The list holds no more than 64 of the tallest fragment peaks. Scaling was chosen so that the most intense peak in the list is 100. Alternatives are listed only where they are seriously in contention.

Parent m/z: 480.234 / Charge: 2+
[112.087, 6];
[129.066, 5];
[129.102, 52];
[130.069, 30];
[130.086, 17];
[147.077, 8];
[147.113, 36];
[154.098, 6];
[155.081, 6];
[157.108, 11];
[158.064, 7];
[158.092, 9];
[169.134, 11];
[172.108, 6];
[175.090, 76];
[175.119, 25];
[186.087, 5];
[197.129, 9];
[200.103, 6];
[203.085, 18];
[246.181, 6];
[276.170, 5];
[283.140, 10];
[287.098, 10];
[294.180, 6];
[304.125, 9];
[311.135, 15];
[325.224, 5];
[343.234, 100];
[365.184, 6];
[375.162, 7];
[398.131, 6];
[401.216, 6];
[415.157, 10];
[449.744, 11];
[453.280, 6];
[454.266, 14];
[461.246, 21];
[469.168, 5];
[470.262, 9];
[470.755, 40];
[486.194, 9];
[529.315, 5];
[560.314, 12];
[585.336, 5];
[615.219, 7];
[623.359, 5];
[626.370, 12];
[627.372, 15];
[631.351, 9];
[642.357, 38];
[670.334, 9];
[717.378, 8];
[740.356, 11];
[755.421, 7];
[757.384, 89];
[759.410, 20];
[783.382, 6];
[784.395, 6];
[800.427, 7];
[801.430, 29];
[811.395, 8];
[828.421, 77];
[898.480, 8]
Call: MAN[Deamidated]GNQPVK
How sure: secure, 99%
Calculated mass: 958.4542 Da | Matched intensity: 56% | Cleavages seen: 7 of 8 | Protein's organism: Homo sapiens | Precursor neutral mass: 958.453 Da | Residues the ladder does not order: N5-Q6
Fragment ions:
ion	m/z
y1	147.113
y2	246.181
y3	343.234
y5	585.336
y6	642.357
y7	757.384
y8	828.421
b2	203.085
y1-H2O	129.102
y1-NH3	130.086
y3-H2O	325.224
y4-H2O	453.280
y4-NH3	454.266
y7-NH3	740.356
y8-NH3	811.395
a2	175.090
int(PV-CO)	169.134
int(PV)	197.129
int(N[Deamidated]GN)	287.098
int(N[Deamidated]GNQ)	415.157

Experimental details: The biological source of the sample is Homo sapiens. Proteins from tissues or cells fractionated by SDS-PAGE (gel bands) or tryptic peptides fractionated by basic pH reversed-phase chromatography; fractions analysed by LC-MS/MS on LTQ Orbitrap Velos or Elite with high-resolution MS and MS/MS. Conditions of this sample: clinical group: histologically normal; time: adult; material: testis; extract: basic reversed-phase peptide fractionation; method: basic reversed-phase fractionation, LTQ Orbitrap Elite; fraction: 12. The enzyme used for digestion was trypsin. Fragmentation | HCD.